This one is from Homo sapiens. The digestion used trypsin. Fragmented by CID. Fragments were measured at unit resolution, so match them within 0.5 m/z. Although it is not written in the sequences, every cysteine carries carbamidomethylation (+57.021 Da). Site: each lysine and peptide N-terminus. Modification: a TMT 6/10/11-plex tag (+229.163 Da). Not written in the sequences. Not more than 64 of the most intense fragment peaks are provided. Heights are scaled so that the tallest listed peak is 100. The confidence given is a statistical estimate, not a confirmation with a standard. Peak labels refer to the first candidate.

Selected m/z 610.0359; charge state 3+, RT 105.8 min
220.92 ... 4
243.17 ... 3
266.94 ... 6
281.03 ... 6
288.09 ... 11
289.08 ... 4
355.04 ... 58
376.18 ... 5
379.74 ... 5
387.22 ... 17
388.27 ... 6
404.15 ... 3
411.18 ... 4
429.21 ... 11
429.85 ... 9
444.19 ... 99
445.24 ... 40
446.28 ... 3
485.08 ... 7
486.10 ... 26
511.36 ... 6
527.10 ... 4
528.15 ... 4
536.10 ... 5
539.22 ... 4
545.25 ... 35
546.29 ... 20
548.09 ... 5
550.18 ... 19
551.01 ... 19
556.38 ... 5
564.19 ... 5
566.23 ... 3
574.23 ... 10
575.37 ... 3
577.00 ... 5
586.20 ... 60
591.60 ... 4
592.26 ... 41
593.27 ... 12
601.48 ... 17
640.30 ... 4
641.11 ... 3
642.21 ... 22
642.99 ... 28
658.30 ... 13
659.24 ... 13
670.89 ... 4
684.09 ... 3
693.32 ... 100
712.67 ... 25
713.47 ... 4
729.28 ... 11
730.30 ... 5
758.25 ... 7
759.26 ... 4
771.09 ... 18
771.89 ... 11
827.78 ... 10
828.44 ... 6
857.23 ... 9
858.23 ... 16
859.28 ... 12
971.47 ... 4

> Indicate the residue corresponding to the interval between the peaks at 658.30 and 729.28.
A difference of 70.98 is observed; it matches alanine (A), residue mass 71.04.

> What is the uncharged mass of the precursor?
Result 1827.086 Da; calc: (m/z − 1.00728) × 3.

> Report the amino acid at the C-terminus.
R, that is, arginine.

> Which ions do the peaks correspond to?
* 288.09 = y2
* 387.22 = y3
* 388.27 = y3 iso1
* 429.21 = a2
* 429.85 = y8^2+
* 444.19 = y4
* 445.24 = y4 iso1
* 486.10 = y9^2+ or b7^2+
* 539.22 = b3-17
* 545.25 = y5
* 550.18 = b8^2+
* 556.38 = b3
* 586.20 = b9^2+
* 640.30 = y6-18
* 642.21 = b10^2+
* 658.30 = y6
* 693.32 = b11^2+
* 729.28 = y7
* 730.30 = y7 iso1
* 758.25 = b5
* 759.26 = b5 iso1
* 771.09 = b13^2+
* 827.78 = b14^2+
* 971.47 = y9

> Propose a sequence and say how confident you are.
QVVMAVLEALTGVLR
Match confidence: near certain

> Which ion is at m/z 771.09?
m/z 771.09 is labelled b13^2+, which refers to the first 13 residues (QVVMAVLEALTGV), charge 2+.

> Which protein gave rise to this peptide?
Importin-4 (IPO4, Q8TEX9), residues 766 to 780.